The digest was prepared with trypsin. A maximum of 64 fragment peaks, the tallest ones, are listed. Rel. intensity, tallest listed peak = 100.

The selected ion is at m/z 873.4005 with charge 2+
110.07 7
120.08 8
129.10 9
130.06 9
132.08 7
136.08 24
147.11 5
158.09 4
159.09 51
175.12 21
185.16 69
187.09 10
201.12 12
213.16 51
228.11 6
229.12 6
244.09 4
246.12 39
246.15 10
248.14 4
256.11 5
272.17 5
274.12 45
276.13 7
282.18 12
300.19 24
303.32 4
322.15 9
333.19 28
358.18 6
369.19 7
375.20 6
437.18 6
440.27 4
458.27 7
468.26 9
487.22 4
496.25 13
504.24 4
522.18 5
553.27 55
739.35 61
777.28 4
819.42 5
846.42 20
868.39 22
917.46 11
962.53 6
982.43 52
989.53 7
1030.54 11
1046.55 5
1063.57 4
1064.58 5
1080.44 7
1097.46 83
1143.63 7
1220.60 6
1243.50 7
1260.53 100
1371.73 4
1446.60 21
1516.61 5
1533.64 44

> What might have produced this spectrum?
VLSWYDNEWGYSAR
Probability: 0.99

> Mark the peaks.
175.12 = y(1) | 246.15 = y(2) | 333.19 = y(3) | 496.25 = y(4) | 553.27 = y(5) | 739.35 = y(6) | 868.39 = y(7) | 982.43 = y(8) | 1097.46 = y(9) | 1260.53 = y(10) | 1446.60 = y(11) | 1533.64 = y(12) | 213.16 = b(2) | 300.19 = b(3) | 158.09 = y(1)-NH3 | 1080.44 = y(9)-NH3 | 1243.50 = y(10)-NH3 | 1516.61 = y(12)-NH3 | 282.18 = b(3)-H2O | 468.26 = b(4)-H2O | 185.16 = a(2) | 201.12 = internal LS | 244.09 = internal NE | 246.12 = internal SW-CO | 256.11 = internal SW-H2O | 274.12 = internal SW | 437.18 = internal SWY | 522.18 = internal YDNE | 136.08 = immonium Y | 159.09 = immonium W

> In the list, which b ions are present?
b2 and b3.

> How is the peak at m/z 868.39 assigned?
The annotation at m/z 868.39 is y(7), which stands for the last 7 residues (EWGYSAR), charge 1+.

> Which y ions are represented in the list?
y1, y2, y3, y4, y5, y6, y7, y8, y9, y10, y11 and y12.

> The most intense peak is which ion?
The ion y(10) accounts for m/z 1260.53: the last 10 residues (YDNEWGYSAR), charge 1+.